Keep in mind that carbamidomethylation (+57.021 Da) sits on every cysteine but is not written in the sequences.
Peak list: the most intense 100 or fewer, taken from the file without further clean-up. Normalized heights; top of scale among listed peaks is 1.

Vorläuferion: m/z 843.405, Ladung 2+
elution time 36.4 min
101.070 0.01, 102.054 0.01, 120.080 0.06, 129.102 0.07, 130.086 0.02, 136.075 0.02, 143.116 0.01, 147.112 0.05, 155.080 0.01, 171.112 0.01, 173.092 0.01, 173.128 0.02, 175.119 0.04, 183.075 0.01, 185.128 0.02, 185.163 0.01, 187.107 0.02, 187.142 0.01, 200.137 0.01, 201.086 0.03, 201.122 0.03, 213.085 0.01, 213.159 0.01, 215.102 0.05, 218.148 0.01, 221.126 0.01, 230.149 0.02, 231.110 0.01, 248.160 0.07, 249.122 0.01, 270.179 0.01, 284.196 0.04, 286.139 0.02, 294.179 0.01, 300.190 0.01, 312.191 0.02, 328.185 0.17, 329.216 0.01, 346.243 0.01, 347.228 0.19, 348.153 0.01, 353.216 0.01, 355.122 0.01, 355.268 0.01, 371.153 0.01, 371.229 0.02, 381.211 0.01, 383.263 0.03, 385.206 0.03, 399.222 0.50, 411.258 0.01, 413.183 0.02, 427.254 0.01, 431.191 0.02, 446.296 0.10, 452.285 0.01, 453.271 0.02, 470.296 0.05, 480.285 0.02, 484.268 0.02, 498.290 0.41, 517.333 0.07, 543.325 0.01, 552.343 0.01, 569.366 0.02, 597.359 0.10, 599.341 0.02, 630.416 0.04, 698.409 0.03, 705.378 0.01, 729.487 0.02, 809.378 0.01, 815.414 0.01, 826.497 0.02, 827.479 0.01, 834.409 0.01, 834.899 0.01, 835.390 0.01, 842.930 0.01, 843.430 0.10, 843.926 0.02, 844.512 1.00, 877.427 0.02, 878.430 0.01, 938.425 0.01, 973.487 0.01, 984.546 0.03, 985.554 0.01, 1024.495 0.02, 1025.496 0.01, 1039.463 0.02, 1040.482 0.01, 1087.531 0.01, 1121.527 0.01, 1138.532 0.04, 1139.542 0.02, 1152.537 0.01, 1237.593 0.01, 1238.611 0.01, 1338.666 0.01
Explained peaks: 147.112 -> y1 | 346.243 -> y3 | 705.378 -> y6 | 877.427 -> y8 | 1024.495 -> y9 | 1138.532 -> y10 | 1237.593 -> y11 | 201.086 -> b2 | 348.153 -> b3 | 809.378 -> b7 | 129.102 -> y1-H2O | 130.086 -> y1-NH3 | 329.216 -> y3-NH3 | 183.075 -> b2-H2O | 431.191 -> b4-H2O | 102.054 -> a1 | 173.092 -> a2 | 120.080 -> imm(F) | 878.430 -> y8 iso1 | 1025.496 -> y9 iso1 | 1139.542 -> y10 iso1
Candidates:
1. EAFTVNFGDTEEAKK [high, 90%]
Mods: none
Intensity explained: 11%
Bonds covered: 9 of 14
Protein's organism: Homo sapiens
Specificity: one end was not made by the enzyme

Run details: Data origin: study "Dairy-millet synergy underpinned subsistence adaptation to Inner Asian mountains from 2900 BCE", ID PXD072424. Sample: Homo sapiens. Experimental condition: material: dental calculus; extract: EDTA demineralization, FASP tryptic digest. The protease here was trypsin. What were the spectra measured on? Q Exactive HF.